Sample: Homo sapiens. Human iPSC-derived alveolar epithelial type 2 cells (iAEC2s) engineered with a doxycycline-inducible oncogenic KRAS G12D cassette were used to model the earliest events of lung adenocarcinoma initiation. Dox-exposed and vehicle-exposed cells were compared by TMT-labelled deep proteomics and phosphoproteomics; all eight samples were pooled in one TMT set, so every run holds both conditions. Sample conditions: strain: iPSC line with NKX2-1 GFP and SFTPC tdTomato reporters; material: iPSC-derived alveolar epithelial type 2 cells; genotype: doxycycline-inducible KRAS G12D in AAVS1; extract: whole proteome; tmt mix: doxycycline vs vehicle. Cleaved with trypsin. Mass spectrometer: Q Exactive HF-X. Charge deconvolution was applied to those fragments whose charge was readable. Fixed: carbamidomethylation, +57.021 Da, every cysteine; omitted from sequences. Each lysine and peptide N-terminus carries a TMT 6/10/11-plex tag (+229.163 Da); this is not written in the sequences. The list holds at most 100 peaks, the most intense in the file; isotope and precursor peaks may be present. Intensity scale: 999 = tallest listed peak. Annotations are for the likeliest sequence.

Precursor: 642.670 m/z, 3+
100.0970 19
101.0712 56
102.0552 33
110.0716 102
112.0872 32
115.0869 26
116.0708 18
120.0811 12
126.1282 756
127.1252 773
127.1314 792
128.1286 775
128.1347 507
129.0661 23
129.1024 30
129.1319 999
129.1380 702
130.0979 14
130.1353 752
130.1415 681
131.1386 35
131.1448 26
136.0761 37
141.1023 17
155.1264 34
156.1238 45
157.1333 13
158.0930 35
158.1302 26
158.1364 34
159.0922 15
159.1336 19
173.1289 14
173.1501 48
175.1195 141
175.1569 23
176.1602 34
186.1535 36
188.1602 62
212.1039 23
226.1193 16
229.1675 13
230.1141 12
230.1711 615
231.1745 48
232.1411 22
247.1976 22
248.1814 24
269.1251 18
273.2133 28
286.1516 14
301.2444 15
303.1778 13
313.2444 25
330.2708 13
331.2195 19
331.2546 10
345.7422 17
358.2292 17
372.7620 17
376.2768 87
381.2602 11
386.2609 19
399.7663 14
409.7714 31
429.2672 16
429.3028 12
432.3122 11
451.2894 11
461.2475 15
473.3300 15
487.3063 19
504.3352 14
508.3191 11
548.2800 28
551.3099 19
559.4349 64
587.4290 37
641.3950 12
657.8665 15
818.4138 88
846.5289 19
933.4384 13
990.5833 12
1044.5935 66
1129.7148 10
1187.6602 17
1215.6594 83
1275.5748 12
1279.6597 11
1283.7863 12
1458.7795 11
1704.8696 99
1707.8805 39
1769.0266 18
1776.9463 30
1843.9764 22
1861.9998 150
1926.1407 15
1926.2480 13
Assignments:
y(1) 175.12
y(2) 303.18
y(4) 461.25
y(5) 548.28
y(8) 818.41
y(9) 933.44
b(1) 587.43
b(3) 846.53
b(7) 1279.66
y(1)-NH3 158.09
y(2)-NH3 286.15
y(12)-CH4SO 1275.57
b(5)-CH4SO 1044.59
b(7)-CH4SO 1215.66
b(10)-CH4SO 1458.78
a(1) 559.43
immonium Q 101.07
immonium R-NH3 112.09
tag ion 230.17
tag reporter 126.13
tag reporter 127.13
tag reporter 127.13
tag reporter 128.13
tag reporter 128.13
tag reporter 129.13
tag reporter 129.14
tag reporter 130.14
tag reporter 130.14
tag reporter 131.14
tag reporter 131.14
tag ion iso1 231.17
Proposed peptides:
#1 KMQM[+15.9949]DGNVSGTQR 85%
Elemental formula: C72[13C]8H138N22[15N]2O26S2
Organism: Homo sapiens
Measured neutral mass: 1924.988 Da
Order taken from the database: M2-Q3, G6-N7, G10-T11